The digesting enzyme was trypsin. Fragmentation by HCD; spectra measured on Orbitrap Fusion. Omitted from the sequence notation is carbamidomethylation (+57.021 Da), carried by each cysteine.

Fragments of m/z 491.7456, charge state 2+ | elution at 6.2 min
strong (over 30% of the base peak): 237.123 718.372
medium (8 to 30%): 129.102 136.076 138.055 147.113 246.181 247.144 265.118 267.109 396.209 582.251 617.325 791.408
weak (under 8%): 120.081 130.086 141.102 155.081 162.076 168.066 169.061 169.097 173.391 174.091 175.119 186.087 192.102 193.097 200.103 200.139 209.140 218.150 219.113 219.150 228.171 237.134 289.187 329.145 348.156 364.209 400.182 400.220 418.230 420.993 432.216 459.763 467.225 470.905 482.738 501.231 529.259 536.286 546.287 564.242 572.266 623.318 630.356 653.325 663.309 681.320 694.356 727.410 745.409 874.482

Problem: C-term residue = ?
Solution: Lysine, written K.

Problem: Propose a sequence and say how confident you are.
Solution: TYTAQEAAK
Est. probability: 99%

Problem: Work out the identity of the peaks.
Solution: y1-H2O 129.102 | y1-NH3 130.086 | imm(Y) 136.076 | y1 147.113 | internal-AQ 200.103 | y2-H2O 200.139 | y2 218.150 | a2 237.123 | b2 265.118 | y3 289.187 | internal-AQE 329.145 | b3-H2O 348.156 | internal-AQEA 400.182 | y4-H2O 400.220 | y4 418.230 | y8-H2O(2+) 432.216 | prec-H2O(2+) 482.738 | y5-NH3 529.259 | y5 546.287 | y6 617.325 | y7 718.372